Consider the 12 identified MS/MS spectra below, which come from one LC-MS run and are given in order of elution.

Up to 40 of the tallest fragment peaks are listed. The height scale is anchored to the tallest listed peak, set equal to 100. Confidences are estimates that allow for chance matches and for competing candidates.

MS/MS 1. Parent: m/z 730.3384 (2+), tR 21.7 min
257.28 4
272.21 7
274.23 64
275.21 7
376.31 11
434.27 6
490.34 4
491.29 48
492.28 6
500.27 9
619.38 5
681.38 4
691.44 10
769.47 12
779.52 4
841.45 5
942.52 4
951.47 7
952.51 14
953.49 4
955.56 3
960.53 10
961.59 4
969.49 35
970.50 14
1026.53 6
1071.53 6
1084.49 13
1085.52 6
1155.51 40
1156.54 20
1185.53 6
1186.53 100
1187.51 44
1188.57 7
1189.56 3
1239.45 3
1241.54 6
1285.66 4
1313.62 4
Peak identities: y2 = 274.23; y5 = 681.38; y6 = 841.45; y7 = 969.49; y8 = 1084.49; b1 = 376.31; b2 = 491.29; b3 = 619.38; b4 = 779.52; b5 = 942.52; b6 = 1071.53; b7 = 1186.53; b8 = 1285.66; y2-NH3 = 257.28; y4-H2O = 500.27; y7-H2O = 951.47; y7-NH3 = 952.51; b2+i = 492.28; y7-NH3+i = 953.49; y7+i = 970.50; y8+i = 1085.52; b7+i = 1187.51
Ranked matches:
#1 (itraq8)-ADQC(cam)YEDVR	99%

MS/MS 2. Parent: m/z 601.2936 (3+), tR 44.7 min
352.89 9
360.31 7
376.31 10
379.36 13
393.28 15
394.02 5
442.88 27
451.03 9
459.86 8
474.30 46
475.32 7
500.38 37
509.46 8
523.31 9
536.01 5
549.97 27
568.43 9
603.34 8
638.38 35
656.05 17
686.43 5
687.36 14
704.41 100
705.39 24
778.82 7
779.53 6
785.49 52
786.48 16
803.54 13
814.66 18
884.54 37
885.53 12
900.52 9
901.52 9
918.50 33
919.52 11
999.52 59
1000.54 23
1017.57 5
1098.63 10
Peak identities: y3 = 360.31; y4 = 474.30; y5 = 603.34; y6 = 704.41; y6²⁺ = 352.89; y7 = 803.54; y8 = 918.50; y8²⁺ = 459.86; y9 = 1017.57; y9²⁺ = 509.46; b1 = 376.31; b2 = 523.31; b3 = 638.38; b4 = 785.49; b5 = 884.54; b5²⁺ = 442.88; b6 = 999.52; b6²⁺ = 500.38; b7 = 1098.63; b7²⁺ = 549.97; b11²⁺ = 778.82; b12²⁺ = 814.66; y6-H2O = 686.43; y6-NH3 = 687.36; y8-H2O = 900.52; b9-H2O²⁺ = 656.05; y7-H2O²⁺ or b4²⁺ = 393.28; y4+i = 475.32; y6+i = 705.39; b4+i = 786.48; b5+i = 885.53; y8+i = 919.52; b6+i = 1000.54
Ranked matches:
#1 (itraq8)-AM(ox)DFVDVTENNAR	99%

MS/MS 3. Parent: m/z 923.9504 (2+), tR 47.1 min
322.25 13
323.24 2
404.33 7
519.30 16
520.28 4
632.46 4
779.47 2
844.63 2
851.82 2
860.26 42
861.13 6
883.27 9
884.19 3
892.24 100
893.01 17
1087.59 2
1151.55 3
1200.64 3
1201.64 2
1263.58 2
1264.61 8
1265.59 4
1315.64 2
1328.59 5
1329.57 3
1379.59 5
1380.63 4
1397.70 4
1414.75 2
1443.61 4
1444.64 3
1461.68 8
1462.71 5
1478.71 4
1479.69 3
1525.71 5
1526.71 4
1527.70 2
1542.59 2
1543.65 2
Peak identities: y2 = 322.25; y10 = 1328.59; y11 = 1443.61; b1 = 404.33; b2 = 519.30; b3 = 632.46; b4 = 779.47; b8 = 1263.58; b10 = 1525.71; b2+i = 520.28; y10+i = 1329.57; y11+i = 1444.64; b10+i = 1526.71
Ranked matches:
#1 (itraq8)-VDIM(ox)ENQIM(ox)DFR	90%

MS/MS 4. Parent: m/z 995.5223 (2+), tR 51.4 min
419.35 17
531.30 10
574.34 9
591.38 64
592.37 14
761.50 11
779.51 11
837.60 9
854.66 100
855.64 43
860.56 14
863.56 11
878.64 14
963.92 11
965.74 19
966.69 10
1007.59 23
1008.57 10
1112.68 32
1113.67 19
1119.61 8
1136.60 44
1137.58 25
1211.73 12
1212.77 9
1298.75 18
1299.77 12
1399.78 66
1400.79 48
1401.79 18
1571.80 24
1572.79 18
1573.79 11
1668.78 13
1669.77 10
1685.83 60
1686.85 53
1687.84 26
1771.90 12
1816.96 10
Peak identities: y4 = 531.30; y7 = 854.66; y9 = 1112.68; y10 = 1211.73; y11 = 1298.75; y12 = 1399.78; y14 = 1571.80; b1 = 419.35; b3 = 591.38; b5 = 779.51; b6 = 878.64; b7 = 1007.59; b8 = 1136.60; y7-NH3 = 837.60; b3-NH3 = 574.34; b5-H2O = 761.50; b6-H2O = 860.56; b8-NH3 = 1119.61; b3+i = 592.37; y7+i = 855.64; b7+i = 1008.57; y9+i = 1113.67; b8+i = 1137.58; y10+i = 1212.77; y11+i = 1299.77; y12+i = 1400.79; y14+i = 1572.79
Ranked matches:
#1 (itraq8)-NGDTSVEEPLLNLER	99%

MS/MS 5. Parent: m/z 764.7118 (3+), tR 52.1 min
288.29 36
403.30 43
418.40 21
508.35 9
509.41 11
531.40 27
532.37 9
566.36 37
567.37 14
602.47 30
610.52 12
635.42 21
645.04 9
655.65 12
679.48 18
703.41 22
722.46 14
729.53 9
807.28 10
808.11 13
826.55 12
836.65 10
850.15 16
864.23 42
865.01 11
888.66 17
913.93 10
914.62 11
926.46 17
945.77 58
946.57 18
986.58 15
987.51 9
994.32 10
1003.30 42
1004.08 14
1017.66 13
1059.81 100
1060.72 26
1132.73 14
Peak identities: y2 = 288.29; y3 = 403.30; y4 = 566.36; y5 = 679.48; y6 = 826.55; y7 = 986.58; b1 = 418.40; b2 = 531.40; b3 = 602.47; b6 = 888.66; b7 = 1017.66; b7²⁺ = 509.41; b8 = 1132.73; b9²⁺ = 610.52; b13²⁺ = 864.23; b14²⁺ = 945.77; b15²⁺ = 1003.30; b16²⁺ = 1059.81; b10-H2O²⁺ = 645.04; b2+i = 532.37; y4+i = 567.37; y7+i = 987.51
Ranked matches:
#1 (itraq8)-LLATGQEDSSC(cam)M(ox)LYDIR	99%

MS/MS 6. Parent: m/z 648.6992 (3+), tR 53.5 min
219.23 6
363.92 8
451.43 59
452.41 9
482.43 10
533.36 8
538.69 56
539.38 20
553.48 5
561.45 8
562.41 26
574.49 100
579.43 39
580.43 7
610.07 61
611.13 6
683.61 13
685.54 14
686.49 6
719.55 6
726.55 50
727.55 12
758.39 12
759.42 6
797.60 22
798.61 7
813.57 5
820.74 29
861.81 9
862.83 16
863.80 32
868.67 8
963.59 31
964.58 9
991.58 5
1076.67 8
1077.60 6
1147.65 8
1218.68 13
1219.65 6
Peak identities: y1 = 451.43; y2 = 579.43; y3 = 726.55; y3²⁺ = 363.92; y4 = 797.60; y5 = 868.67; b2 = 533.36; b4 = 719.55; b6 = 963.59; b6²⁺ = 482.43; b7 = 1076.67; b7²⁺ = 538.69; b8 = 1147.65; b8²⁺ = 574.49; b9 = 1218.68; b9²⁺ = 610.07; b10²⁺ = 683.61; y2-H2O = 561.45; y2-NH3 = 562.41; y1+i = 452.41; y2+i = 580.43; y3+i = 727.55; y4+i = 798.61; b6+i = 964.58; b7+i = 1077.60; b9+i = 1219.65
Ranked matches:
#1 (itraq8)-DLSVDELAAFQK(itraq8)	99%

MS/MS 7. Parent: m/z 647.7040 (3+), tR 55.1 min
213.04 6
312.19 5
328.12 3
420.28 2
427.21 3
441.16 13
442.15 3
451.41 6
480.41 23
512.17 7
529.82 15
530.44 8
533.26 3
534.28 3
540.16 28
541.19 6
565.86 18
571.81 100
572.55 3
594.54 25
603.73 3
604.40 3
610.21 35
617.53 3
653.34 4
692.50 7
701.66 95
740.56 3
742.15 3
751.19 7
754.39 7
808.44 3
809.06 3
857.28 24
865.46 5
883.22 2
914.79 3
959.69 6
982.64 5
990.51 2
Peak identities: y6 = 959.69; y6²⁺ = 480.41; y7²⁺ = 529.82; y8²⁺ = 594.54; y10²⁺ = 701.66; y11²⁺ = 751.19; y12²⁺ = 808.44; y13²⁺ = 857.28; y13³⁺ = 571.81; y14²⁺ = 914.79; y14³⁺ = 610.21; b4 = 441.16; b5 = 540.16; b6 = 653.34; b7 = 754.39; b9 = 982.64; y10-H2O²⁺ = 692.50; y13-H2O³⁺ = 565.86; b8-H2O = 865.46; b5+i = 541.19
Ranked matches:
#1 (ac)-ADPDVLTEVPAALK(itraq8)R	99%

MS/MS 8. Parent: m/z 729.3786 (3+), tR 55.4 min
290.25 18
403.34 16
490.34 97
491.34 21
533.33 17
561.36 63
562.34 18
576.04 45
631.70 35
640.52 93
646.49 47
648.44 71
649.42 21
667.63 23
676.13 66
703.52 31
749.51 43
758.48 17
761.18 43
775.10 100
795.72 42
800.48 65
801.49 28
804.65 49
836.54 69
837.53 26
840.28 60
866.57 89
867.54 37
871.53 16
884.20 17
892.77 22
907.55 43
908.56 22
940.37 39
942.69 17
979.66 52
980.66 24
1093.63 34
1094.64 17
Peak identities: y2 = 290.25; y3 = 403.34; y4 = 490.34; y5 = 561.36; y6 = 648.44; y7 = 749.51; y8 = 836.54; y9 = 907.55; y11 = 1093.63; y17²⁺ = 884.20; b2 = 533.33; b3 = 646.49; b4 = 703.52; b5 = 866.57; b6 = 979.66; b9²⁺ = 640.52; b10²⁺ = 676.13; b15²⁺ = 892.77; b12-H2O²⁺ = 761.18; b13-H2O²⁺ = 804.65; y4+i = 491.34; y5+i = 562.34; y6+i = 649.42; y8+i = 837.53; b5+i = 867.54; y9+i = 908.56; b6+i = 980.66; y11+i = 1094.64
Ranked matches:
#1 (itraq8)-DLLGYLNGEASTSASIDR	99%

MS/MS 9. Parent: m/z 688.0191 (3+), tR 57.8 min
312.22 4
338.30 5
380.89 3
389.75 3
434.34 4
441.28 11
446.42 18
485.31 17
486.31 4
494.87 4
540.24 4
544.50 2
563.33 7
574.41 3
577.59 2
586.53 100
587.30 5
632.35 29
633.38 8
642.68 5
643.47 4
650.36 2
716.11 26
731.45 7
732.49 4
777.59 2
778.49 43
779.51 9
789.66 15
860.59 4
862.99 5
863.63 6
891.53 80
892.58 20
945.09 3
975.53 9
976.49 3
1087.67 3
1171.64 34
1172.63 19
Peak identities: y2 = 338.30; y3 = 485.31; y4 = 632.35; y5 = 731.45; y6 = 860.59; y7 = 975.53; y9 = 1171.64; y9²⁺ = 586.53; b1 = 434.34; b2 = 563.33; b3 = 650.36; b4 = 778.49; b5 = 891.53; b5²⁺ = 446.42; b7 = 1087.67; b7²⁺ = 544.50; b10²⁺ = 716.11; b11²⁺ = 789.66; b12²⁺ = 862.99; y3+i = 486.31; y4+i = 633.38; y5+i = 732.49; b4+i = 779.51; b5+i = 892.58; y7+i = 976.49; y9+i = 1172.63
Ranked matches:
#1 (itraq8)-EESQIPVDEVFFYR	99%

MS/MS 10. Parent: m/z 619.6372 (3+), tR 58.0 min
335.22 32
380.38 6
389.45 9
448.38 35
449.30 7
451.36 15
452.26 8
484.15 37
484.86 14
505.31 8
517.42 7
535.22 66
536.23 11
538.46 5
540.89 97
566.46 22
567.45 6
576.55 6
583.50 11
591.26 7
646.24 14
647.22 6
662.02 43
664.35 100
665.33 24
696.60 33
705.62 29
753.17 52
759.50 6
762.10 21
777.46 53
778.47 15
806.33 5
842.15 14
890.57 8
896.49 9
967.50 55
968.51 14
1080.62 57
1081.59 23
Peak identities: y2 = 335.22; y3 = 448.38; y4 = 535.22; y5 = 664.35; y6 = 777.46; y6²⁺ = 389.45; y7 = 890.57; b5 = 896.49; b6 = 967.50; b6²⁺ = 484.15; b7 = 1080.62; b7²⁺ = 540.89; b9²⁺ = 662.02; b10²⁺ = 705.62; b11²⁺ = 762.10; b12²⁺ = 842.15; y4-H2O = 517.42; y6-H2O = 759.50; y6-H2O²⁺ = 380.38; b10-H2O²⁺ = 696.60; b11-H2O²⁺ = 753.17; y3+i = 449.30; y4+i = 536.23; y5+i = 665.33; y6+i = 778.47; b6+i = 968.51; b7+i = 1081.59
Ranked matches:
#1 (itraq8)-M(ox)EEADALIESLC(cam)R	99%

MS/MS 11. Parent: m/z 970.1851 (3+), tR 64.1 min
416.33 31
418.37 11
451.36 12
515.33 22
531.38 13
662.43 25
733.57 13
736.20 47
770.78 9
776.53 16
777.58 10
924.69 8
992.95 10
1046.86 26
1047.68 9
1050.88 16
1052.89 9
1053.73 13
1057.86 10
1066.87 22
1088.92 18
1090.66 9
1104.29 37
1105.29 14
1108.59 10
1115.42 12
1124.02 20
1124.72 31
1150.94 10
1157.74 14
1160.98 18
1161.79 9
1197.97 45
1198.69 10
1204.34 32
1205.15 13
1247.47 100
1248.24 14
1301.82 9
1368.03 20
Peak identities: y3 = 416.33; y4 = 515.33; y5 = 662.43; y6 = 733.57; y9²⁺ = 531.38; y13²⁺ = 776.53; y20²⁺ = 1160.98; b1 = 418.37; b8 = 1157.74; b14²⁺ = 924.69; b18²⁺ = 1124.02; b19²⁺ = 1197.97; b20²⁺ = 1247.47; b22²⁺ = 1368.03
Ranked matches:
#1 (itraq8)-IAVQLQSIEADM(ox)LDQEAAFVQIR	90%

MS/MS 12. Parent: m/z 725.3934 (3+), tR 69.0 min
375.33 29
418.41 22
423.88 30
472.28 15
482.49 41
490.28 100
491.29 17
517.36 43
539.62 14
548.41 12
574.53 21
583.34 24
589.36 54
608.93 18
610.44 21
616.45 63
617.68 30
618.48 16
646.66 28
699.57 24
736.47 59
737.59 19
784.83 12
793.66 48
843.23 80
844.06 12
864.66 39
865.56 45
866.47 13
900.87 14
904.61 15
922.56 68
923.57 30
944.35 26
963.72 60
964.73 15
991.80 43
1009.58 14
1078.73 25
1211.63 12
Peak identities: y3 = 375.33; y4 = 490.28; y5 = 589.36; y6 = 736.47; y7 = 865.56; y8 = 922.56; y9 = 1009.58; y11 = 1211.63; b1 = 418.41; b2 = 517.36; b3 = 616.45; b5 = 864.66; b6 = 963.72; b7 = 1078.73; b8²⁺ = 583.34; b12²⁺ = 793.66; b13²⁺ = 843.23; b14²⁺ = 900.87; b15²⁺ = 944.35; y4-H2O = 472.28; b4-H2O = 699.57; b8-H2O²⁺ = 574.53; b16-H2O²⁺ = 991.80; y4+i = 491.29; y6+i = 737.59; y7+i = 866.47; y8+i = 923.57; b6+i = 964.73
Ranked matches:
#1 (itraq8)-LVVTFVDSSGEFVDSIR	99%

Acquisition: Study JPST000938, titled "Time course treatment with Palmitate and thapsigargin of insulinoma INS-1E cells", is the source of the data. Organism(s): Rattus rattus. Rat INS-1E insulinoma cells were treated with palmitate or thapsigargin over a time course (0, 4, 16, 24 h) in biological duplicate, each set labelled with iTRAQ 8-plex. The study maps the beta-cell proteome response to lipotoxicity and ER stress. Digestion was done with trypsin. Mass spectrometer: LTQ Orbitrap Velos. Fragmentation method: CID. Fragment tolerance: 0.5 m/z.